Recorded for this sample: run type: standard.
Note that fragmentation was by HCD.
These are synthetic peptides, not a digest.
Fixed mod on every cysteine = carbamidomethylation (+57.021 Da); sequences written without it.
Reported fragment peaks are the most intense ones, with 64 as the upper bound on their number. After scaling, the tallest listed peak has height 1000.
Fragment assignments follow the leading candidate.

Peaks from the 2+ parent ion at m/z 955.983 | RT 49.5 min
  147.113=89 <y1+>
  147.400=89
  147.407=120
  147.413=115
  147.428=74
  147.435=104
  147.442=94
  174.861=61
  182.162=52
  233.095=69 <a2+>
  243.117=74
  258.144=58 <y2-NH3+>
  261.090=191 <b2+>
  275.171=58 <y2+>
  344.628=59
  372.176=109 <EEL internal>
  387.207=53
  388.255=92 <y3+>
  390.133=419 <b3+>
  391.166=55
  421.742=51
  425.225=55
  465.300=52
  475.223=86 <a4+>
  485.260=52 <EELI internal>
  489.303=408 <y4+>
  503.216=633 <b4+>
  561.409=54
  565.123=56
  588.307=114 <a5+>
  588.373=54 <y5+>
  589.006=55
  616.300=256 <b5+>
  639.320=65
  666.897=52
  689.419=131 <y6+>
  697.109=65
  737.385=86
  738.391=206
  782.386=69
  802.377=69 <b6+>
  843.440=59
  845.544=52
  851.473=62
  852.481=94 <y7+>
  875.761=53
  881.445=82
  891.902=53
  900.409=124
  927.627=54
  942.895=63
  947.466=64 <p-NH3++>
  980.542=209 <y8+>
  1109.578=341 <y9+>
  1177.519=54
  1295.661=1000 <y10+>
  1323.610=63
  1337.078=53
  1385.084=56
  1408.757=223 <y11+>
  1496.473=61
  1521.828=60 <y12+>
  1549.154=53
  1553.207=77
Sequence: MEELIWEQYTVTLQK [99%]
Calculated mass: 1909.9496 Da | Precursor neutral mass: 1909.951 Da